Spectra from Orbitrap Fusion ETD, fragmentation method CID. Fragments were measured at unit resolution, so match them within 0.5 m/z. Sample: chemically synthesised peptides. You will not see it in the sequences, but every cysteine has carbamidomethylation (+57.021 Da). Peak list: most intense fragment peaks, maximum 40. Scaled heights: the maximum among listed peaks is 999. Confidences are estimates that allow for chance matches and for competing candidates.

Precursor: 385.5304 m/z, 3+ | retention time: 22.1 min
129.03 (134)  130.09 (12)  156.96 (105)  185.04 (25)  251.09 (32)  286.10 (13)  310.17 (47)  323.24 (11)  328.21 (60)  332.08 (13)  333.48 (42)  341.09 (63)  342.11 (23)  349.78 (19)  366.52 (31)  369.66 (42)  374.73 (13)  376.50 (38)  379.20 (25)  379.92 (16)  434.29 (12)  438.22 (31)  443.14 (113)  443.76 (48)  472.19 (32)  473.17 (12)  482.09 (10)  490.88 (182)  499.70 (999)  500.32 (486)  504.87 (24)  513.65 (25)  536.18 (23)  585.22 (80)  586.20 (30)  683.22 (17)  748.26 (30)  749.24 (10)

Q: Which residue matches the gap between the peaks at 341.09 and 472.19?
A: The separation is 131.10, consistent with methionine (M) at residue mass 131.04.

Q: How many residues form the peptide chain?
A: It contains 10 residues.

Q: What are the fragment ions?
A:
341.09,y3
472.19,y4
310.17,y5^2
748.26,y6
443.14,y7^2
499.70,y8^2
156.96,b2
536.18,b5
504.87,b9^2
490.88,y8-H2O^2
129.03,a2 or y1-H2O
473.17,y4 iso1
749.24,y6 iso1

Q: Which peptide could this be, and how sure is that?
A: GVIHEFMGHK [firm]

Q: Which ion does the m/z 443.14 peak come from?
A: m/z 443.14: y7^2, the last 7 residues (HEFMGHK), charge 2+.

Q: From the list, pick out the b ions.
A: b2, b5 and b9.

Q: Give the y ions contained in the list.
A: y3, y4, y5, y6, y7 and y8.

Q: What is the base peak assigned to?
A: The ion observed at m/z 499.70 is y8^2. It represents the last 8 residues (IHEFMGHK), charge 2+.